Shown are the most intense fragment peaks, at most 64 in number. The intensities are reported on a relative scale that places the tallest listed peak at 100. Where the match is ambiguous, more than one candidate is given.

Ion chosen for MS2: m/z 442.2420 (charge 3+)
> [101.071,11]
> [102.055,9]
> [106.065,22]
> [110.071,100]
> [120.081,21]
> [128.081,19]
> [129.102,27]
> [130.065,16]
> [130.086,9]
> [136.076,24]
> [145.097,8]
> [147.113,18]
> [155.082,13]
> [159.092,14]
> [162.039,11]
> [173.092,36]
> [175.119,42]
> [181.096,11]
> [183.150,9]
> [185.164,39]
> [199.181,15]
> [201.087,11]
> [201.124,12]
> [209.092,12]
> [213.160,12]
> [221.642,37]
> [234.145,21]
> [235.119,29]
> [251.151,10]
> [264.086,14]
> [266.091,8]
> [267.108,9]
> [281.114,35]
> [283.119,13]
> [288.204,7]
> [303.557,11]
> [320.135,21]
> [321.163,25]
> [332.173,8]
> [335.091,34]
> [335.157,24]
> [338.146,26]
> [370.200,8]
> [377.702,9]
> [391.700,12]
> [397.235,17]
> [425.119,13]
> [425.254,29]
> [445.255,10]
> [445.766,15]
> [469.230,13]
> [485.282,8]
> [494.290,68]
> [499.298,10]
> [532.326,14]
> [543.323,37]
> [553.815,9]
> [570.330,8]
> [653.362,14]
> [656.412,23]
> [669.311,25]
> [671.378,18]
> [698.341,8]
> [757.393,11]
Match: AEHPPHLTPGIR
ID confidence: near certain, 99%
Other candidates: none
Modified residues: none; Formula: C59H93N19O16; Monoisotopic mass: 1323.7048 Da; Mass error: -0.5 ppm; Protein match: Phosphoserine phosphatase (PSPH, Q2KHU0); Protein positions: 81-92; Observed mass: 1323.704 Da; Cleavage: one end was not made by the enzyme; Order not fixed by the main ion series: A1-E2, P9-G10
Peak identities:
y1+: 175.12
y2+: 288.20
y4++: 221.64
y5+: 543.32
y6+: 656.41
y7++: 397.24
y8++: 445.77
y9++: 494.29
b2+: 201.09
b3+: 338.15
b6+: 669.31
b6++: 335.16
b7++: 391.70
y4-NH3+: 425.25
y9-H2O++: 485.28
y10-H2O++: 553.82
b3-H2O+: 320.14
a2+: 173.09
int. PG: 155.08
int. HP: 235.12
int. HL: 251.15
int. EH: 267.11
int. HPP: 332.17
int. PPHL: 445.26
int. HPPH: 469.23
imm(E): 102.06
imm(H): 110.07

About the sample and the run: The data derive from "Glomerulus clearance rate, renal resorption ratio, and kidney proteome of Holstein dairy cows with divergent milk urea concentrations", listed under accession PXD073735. The sample analysed here came from Bos taurus. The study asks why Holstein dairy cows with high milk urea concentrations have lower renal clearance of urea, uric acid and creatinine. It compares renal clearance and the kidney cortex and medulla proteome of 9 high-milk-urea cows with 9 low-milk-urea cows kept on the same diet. Experimental condition: strain: German Holstein; material: kidney cortex and medulla; medium: total mixed ration, 15% crude protein. Digest: trypsin. Mass spectrometer: Q Exactive HF.